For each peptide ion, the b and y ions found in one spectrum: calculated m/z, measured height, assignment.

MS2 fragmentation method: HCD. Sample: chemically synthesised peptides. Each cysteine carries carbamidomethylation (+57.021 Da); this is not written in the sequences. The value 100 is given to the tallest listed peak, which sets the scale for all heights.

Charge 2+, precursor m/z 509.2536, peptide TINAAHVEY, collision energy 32
add_peak(182.081, 19) (y1)
add_peak(215.139, 44) (b2)
add_peak(304.661, 1) (b6(2+))
add_peak(329.182, 7) (b3)
add_peak(400.219, 2) (b4)
add_peak(410.192, 1) (y3)
add_peak(471.256, 1) (b5)
add_peak(547.251, 38) (y4)
add_peak(608.315, 7) (b6)
add_peak(618.288, 18) (y5)
add_peak(689.325, 16) (y6)
add_peak(707.383, 6) (b7)
add_peak(803.368, 100) (y7)
add_peak(836.426, 7) (b8)
add_peak(916.452, 3) (y8)

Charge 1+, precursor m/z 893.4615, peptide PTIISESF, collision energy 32
add_peak(166.086, 6) (y1)
add_peak(199.108, 64) (b2)
add_peak(253.118, 12) (y2)
add_peak(312.192, 100) (b3)
add_peak(382.161, 4) (y3)
add_peak(425.276, 24) (b4)
add_peak(512.308, 13) (b5)
add_peak(582.277, 5) (y5)
add_peak(641.350, 6) (b6)
add_peak(728.383, 7) (b7)

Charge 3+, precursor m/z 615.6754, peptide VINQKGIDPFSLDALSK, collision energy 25
add_peak(147.113, 4) (y1)
add_peak(213.160, 28) (b2)
add_peak(234.145, 5) (y2)
add_peak(327.203, 2) (b3)
add_peak(347.229, 2) (y3)
add_peak(418.266, 3) (y4)
add_peak(434.748, 14) (b8(2+))
add_peak(440.742, 1) (y8(2+))
add_peak(455.261, 1) (b4)
add_peak(483.274, 12) (b9(2+))
add_peak(489.269, 44) (y9(2+))
add_peak(533.293, 9) (y5)
add_peak(546.782, 9) (y10(2+))
add_peak(556.809, 5) (b10(2+))
add_peak(600.325, 3) (b11(2+))
add_peak(640.378, 2) (b6)
add_peak(646.377, 11) (y6)
add_peak(695.882, 6) (y13(2+))
add_peak(733.409, 41) (y7)
add_peak(753.462, 7) (b7)
add_peak(759.912, 4) (y14(2+))
add_peak(816.933, 100) (y15(2+))
add_peak(868.489, 25) (b8)
add_peak(873.475, 15) (y16(2+))
add_peak(880.477, 10) (y8)
add_peak(965.541, 2) (b9)
add_peak(977.530, 21) (y9)
add_peak(1092.557, 4) (y10)
add_peak(1262.663, 3) (y12)

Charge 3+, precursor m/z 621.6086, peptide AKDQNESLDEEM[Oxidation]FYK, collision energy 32
add_peak(147.113, 30) (y1)
add_peak(200.139, 14) (b2)
add_peak(310.176, 34) (y2)
add_peak(315.166, 8) (b3)
add_peak(343.659, 9) (b6(2+))
add_peak(387.175, 11) (b7(2+))
add_peak(443.225, 9) (b4)
add_peak(457.245, 28) (y3)
add_peak(557.268, 15) (b5)
add_peak(604.280, 26) (y4)
add_peak(686.310, 20) (b6)
add_peak(733.323, 38) (y5)
add_peak(773.342, 44) (b7)
add_peak(862.365, 39) (y6)
add_peak(886.427, 8) (b8)
add_peak(896.391, 3) (y14(2+))
add_peak(977.392, 100) (y7)
add_peak(1001.453, 11) (b9)
add_peak(1090.476, 16) (y8)
add_peak(1177.508, 8) (y9)

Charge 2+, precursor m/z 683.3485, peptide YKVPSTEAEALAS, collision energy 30
add_peak(106.050, 18) (y1)
add_peak(177.087, 66) (y2)
add_peak(290.171, 7) (y3)
add_peak(292.166, 41) (b2)
add_peak(391.234, 42) (b3)
add_peak(438.727, 9) (b8(2+))
add_peak(503.248, 38) (b9(2+))
add_peak(538.767, 47) (b10(2+))
add_peak(595.309, 17) (b11(2+))
add_peak(630.827, 8) (b12(2+))
add_peak(676.366, 5) (b6)
add_peak(805.409, 11) (b7)
add_peak(876.446, 14) (b8)
add_peak(975.463, 9) (y10)
add_peak(1005.489, 31) (b9)
add_peak(1076.526, 100) (b10)
add_peak(1189.610, 43) (b11)

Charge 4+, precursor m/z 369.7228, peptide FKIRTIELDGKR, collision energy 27
add_peak(159.092, 2) (y4(3+))
add_peak(175.119, 25) (y1)
add_peak(180.621, 100) (y3(2+))
add_peak(238.135, 5) (y4(2+))
add_peak(273.182, 2) (b4(2+))
add_peak(276.171, 5) (b2)
add_peak(294.677, 11) (y5(2+))
add_peak(303.214, 5) (y2)
add_peak(360.235, 25) (y3)
add_peak(363.212, 3) (y9(3+))
add_peak(380.247, 5) (b6(2+))
add_peak(400.907, 56) (y10(3+))
add_peak(443.605, 41) (y11(3+))
add_peak(444.769, 14) (b7(2+))
add_peak(475.262, 24) (y4)
add_peak(501.311, 5) (b8(2+))
add_peak(544.315, 3) (y9(2+))
add_peak(558.824, 17) (b9(2+))
add_peak(587.335, 2) (b10(2+))
add_peak(588.346, 8) (y5)
add_peak(600.857, 6) (y10(2+))
add_peak(717.389, 3) (y6)
add_peak(759.488, 2) (b6)
add_peak(888.530, 5) (b7)